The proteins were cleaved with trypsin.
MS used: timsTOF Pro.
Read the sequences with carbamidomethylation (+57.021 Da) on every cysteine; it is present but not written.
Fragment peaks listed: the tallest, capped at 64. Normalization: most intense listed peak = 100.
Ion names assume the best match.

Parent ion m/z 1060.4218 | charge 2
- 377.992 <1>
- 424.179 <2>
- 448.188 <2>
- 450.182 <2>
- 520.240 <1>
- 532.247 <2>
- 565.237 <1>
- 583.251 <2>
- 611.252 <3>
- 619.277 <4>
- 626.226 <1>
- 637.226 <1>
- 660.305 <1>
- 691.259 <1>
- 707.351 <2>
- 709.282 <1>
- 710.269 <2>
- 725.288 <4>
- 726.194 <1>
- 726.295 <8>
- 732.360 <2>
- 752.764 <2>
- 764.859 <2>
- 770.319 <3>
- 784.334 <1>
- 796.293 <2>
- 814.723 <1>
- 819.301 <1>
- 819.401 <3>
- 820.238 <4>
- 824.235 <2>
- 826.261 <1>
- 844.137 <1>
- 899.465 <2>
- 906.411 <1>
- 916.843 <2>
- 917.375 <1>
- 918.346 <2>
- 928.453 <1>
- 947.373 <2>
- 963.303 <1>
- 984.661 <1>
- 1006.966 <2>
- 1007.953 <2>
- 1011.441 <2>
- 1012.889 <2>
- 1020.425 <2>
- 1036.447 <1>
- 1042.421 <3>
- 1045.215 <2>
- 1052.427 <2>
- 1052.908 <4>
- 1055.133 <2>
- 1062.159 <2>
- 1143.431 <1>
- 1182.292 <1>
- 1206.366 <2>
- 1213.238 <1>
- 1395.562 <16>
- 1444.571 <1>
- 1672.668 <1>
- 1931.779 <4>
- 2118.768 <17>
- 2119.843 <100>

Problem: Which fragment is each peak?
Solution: 532.25 y4 | 619.28 y5 | 732.36 y6 | 819.40 y7 | 1036.45 y9 | 1395.56 y12 | 1672.67 y14 | 916.84 y15 2+ | 1931.78 y16 | 448.19 b4 | 611.25 b5 | 725.29 b6 | 583.25 a5 | 2119.84 precursor

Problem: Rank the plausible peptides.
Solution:
#1 TSVCYNPM[+15.9949]DGCSISDNQR (0.99)

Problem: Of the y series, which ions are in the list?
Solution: y4, y5, y6, y7, y9, y12, y14, y15 and y16.

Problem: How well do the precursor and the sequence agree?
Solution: The theoretical m/z is 1060.4275, which gives an error of -5.4 ppm.

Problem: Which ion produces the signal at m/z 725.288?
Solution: m/z 725.288 is due to b6, that is, the first 6 residues (TSVCYN), charge 1+.